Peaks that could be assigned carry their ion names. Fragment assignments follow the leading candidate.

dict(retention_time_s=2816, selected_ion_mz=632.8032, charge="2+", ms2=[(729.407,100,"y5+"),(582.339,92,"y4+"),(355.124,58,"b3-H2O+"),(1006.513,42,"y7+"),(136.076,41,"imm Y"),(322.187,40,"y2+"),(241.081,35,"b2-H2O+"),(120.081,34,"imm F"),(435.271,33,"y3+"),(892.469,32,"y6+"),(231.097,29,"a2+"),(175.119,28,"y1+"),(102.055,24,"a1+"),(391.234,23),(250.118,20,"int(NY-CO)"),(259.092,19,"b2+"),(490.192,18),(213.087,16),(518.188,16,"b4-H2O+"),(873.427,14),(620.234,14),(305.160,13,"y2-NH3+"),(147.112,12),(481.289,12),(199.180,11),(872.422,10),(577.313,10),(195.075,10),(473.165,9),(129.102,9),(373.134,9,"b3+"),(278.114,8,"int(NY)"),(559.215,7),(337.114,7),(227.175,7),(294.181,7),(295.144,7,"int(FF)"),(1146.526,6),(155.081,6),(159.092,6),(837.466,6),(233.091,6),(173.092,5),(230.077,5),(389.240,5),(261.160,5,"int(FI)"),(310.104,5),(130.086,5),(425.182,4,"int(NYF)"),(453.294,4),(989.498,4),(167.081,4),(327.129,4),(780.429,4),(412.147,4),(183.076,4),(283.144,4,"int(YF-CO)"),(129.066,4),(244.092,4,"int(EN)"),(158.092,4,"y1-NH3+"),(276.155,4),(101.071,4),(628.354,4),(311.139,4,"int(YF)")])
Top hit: EENYFFIFR (99%)
Formula: C62H81N13O16 | Precursor error: -0.5 ppm | Matched intensity: 71% | Bonds covered: 7 of 8 | From protein: RNA polymerase II-associated factor 1 homolog (PAF1, Q8N7H5) | Organism: Homo sapiens | Measured neutral mass: 1263.592 Da

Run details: Sample source (organism): Homo sapiens. Recorded for this sample: run type: fraction series; strain: Hep3B; material: cells; health: hepatocellular carcinoma; method: Q Exactive, data-dependent LC-MS/MS; fraction: fraction 13. Fragmentation by HCD.